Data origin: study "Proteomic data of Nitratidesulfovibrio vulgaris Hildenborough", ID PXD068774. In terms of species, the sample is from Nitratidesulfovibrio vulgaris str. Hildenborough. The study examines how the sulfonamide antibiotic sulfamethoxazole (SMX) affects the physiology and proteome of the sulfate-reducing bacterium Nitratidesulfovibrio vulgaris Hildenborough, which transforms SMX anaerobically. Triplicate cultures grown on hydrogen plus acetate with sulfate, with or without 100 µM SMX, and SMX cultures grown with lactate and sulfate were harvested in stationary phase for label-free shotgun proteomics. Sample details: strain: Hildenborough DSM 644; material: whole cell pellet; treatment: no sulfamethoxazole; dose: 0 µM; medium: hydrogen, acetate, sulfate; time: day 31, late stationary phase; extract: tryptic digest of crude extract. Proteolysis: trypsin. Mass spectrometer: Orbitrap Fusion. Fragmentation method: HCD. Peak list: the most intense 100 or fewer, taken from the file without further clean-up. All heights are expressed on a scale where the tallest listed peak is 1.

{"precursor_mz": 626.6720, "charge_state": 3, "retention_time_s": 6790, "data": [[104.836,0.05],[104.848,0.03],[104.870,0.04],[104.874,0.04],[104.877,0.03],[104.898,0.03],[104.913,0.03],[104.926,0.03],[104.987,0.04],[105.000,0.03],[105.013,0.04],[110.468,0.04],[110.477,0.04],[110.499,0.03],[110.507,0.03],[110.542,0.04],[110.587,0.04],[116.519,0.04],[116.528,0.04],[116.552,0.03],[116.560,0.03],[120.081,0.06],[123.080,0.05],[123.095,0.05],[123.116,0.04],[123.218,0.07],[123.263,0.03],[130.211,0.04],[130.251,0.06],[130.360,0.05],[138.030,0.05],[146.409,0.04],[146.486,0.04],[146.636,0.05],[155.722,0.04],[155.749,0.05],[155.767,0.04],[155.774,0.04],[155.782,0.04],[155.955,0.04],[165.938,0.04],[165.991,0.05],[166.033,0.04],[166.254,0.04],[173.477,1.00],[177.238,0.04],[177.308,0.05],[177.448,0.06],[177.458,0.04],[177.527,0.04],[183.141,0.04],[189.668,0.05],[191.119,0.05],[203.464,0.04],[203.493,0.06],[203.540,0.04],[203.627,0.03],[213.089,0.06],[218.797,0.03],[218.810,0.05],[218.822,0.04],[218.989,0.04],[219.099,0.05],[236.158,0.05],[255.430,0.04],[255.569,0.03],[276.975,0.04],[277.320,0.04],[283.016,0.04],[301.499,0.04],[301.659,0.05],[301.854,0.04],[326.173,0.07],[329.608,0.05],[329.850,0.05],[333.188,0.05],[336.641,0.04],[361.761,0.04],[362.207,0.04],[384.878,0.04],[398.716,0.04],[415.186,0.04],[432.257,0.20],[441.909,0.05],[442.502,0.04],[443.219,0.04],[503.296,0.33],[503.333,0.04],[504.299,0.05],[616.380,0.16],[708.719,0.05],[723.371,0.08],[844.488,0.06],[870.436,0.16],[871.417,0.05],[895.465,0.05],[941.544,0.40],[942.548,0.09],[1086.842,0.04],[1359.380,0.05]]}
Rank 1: AFVDEVYIPDLLAVASR, fairly high
Molecular formula: C87H136N20O26; Error: +0.4 ppm; Cleavages seen: 6 of 16; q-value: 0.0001; Protein match: Periplasmic [NiFe] hydrogenase large subunit (hynA-1, Q72AS0); Protein positions: 266-282; Neutral mass: 1876.994 Da; Order taken from the database: A1-I8, D10-L11, A15-R17
Annotation: 120.08 imm(F), 191.12 a2, 326.17 int. IPD, 333.19 y3, 432.26 y4, 503.30 y5, 504.30 y5 iso1, 616.38 y6, 844.49 y8, 895.47 y16-NH3++, 941.54 y9, 942.55 y9 iso1